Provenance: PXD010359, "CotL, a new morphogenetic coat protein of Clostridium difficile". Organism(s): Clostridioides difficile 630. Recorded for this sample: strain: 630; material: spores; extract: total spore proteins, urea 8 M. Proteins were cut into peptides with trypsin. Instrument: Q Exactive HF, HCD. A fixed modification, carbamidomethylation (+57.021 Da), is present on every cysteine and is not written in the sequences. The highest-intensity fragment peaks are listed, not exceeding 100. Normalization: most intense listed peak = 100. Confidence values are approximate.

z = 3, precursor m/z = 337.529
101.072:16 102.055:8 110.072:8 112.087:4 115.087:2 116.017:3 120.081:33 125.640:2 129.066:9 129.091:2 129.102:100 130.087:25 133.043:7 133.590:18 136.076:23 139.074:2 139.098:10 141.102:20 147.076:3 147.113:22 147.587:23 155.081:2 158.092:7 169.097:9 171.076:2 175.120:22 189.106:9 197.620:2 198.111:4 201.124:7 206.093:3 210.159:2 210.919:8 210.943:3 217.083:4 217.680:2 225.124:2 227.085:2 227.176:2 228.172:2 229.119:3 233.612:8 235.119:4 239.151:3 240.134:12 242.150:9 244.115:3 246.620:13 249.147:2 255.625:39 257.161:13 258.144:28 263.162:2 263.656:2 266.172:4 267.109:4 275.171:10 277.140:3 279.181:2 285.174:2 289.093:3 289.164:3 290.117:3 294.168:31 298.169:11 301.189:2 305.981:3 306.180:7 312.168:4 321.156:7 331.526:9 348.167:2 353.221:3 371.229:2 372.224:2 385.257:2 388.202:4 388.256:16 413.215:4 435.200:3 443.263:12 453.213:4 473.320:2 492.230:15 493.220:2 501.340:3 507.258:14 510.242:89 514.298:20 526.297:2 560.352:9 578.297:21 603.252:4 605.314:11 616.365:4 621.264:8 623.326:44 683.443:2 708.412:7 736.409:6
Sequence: RHTDIIQK
Confidence in the match: 0.99
PTMs: none; Formula: C43H75N15O13; Intensity explained: 59%; Source protein: Methionine--tRNA ligase (metG, Q181D9)
Marked peaks:
y1-H2O: 129.10
b4: 510.24
b5: 623.33
b4++: 255.63
b2: 294.17
y2-NH3: 258.14
y1-NH3: 130.09
b2++: 147.59
y1: 147.11
y3: 388.26
imm Q: 101.07
b4-H2O: 492.23
y2-H2O: 257.16
b4-H2O++: 246.62
b5-H2O: 605.31
y2: 275.17
internal IQ: 242.15
b3-H2O++: 189.11
parent-H2O+++: 331.53
imm H: 110.07
a6: 708.41
internal DI-CO: 201.12
b6: 736.41
imm R-NH3: 112.09
y5: 616.37
b3++: 198.11
internal TD: 217.08
b5++: 312.17
a2: 266.17
y4: 501.34
b2-NH3: 277.14
internal DI: 229.12
b2-NH3++: 139.07
b4-NH3: 493.22
y3-NH3: 371.23
internal II: 227.18